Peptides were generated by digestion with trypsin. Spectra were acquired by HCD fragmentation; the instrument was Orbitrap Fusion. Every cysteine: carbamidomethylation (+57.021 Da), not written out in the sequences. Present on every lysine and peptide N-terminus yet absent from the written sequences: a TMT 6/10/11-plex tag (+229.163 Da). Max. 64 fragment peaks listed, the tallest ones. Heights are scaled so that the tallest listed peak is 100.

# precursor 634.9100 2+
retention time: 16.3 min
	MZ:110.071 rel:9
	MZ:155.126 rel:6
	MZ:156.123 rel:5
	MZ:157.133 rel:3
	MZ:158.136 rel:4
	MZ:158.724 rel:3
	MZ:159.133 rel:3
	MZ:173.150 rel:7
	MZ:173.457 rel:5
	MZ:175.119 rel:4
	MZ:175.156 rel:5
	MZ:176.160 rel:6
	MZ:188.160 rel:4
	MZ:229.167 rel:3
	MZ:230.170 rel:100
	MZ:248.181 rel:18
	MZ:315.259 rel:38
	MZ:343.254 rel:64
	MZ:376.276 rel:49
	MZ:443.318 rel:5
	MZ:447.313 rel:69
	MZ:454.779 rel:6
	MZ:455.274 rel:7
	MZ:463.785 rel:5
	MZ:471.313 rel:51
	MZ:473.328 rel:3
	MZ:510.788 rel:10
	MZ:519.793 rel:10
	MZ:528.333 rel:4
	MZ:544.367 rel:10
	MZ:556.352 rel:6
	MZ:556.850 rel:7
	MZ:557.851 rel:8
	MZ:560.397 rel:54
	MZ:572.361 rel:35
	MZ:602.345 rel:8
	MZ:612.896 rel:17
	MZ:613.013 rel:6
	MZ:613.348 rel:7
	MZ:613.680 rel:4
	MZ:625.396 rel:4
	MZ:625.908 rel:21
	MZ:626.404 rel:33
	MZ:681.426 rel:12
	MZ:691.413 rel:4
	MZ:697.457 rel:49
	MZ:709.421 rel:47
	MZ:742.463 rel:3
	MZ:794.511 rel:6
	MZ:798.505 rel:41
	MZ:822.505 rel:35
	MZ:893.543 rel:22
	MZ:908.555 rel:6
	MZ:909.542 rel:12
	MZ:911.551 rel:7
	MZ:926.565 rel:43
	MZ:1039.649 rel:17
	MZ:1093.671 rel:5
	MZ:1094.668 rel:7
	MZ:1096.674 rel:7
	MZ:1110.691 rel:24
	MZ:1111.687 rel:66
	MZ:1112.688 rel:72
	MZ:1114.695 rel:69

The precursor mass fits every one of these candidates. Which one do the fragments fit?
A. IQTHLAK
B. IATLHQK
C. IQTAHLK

Answer: A
Matched b and y ions stand at 13 for A, 5 for B and 9 for C.

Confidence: almost certain
Fragment ions: 110.07 -> Imm-H | 230.17 -> intact tag | 315.26 -> a1 | 343.25 -> b1 | 376.28 -> y1 | 443.32 -> a2 | 447.31 -> y2 | 454.78 -> y6-H2O²⁺ | 455.27 -> y6-NH3²⁺ | 463.79 -> y6²⁺ | 471.31 -> b2 | 544.37 -> a3 | 560.40 -> y3 | 572.36 -> b3 | 625.91 -> prec-H2O²⁺ | 626.40 -> prec-H2O²⁺ iso1 | 681.43 -> a4 | 691.41 -> b4-H2O | 697.46 -> y4 | 709.42 -> b4 | 794.51 -> a5 | 798.51 -> y5 | 822.51 -> b5 | 893.54 -> b6 | 908.56 -> y6-H2O | 909.54 -> y6-NH3 | 926.57 -> y6